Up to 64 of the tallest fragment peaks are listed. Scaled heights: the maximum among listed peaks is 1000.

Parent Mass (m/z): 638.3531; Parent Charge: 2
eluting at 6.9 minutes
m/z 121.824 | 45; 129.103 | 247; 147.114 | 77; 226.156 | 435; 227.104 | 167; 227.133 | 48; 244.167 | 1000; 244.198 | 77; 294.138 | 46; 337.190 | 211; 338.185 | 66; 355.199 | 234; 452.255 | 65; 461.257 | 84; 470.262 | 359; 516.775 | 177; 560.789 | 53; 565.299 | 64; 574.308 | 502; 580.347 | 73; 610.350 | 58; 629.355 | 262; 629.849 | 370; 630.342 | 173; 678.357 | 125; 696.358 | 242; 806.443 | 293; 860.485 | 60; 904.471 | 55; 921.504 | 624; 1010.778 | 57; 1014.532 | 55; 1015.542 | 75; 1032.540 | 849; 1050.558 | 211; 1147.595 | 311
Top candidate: KPEPKPEPEPK
Conf.: near certain
Other possibilities: none found
PTMs: none; Molecular formula: C58H94N14O18; Theoretical neutral mass: 1274.6871 Da; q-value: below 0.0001; Protein match: Cell envelope integrity protein TolA (tolA, A0A4P6HNR2); Position in protein: 124-134; Measured neutral mass: 1274.692 Da
Assigned peaks:
y1 147.114
y2 244.167
y4 470.262
y6 696.358
y8 921.504
y8++ 461.257
y9 1050.558
y10 1147.595
y10++ 574.308
b2 226.156
b3 355.199
b4 452.255
b5 580.347
b7 806.443
b9 1032.540
b9++ 516.775
b10++ 565.299
y1-H2O 129.103
y6-H2O 678.357
y8-NH3 904.471
b3-H2O 337.190
b9-H2O 1014.532
parent-H2O++ 629.355
parent-NH3++ 629.849
int(PE) 227.104

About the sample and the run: Recorded for this sample: material: cells; genotype: wild type; treatment: electron donor: methanol; dose: 20 mM; medium: sulfate basal medium with cobalt and vitamin B12; time: mid-exponential phase. Protein digestion was performed with trypsin. Instrument: Orbitrap Exploris 480; fragmentation: HCD.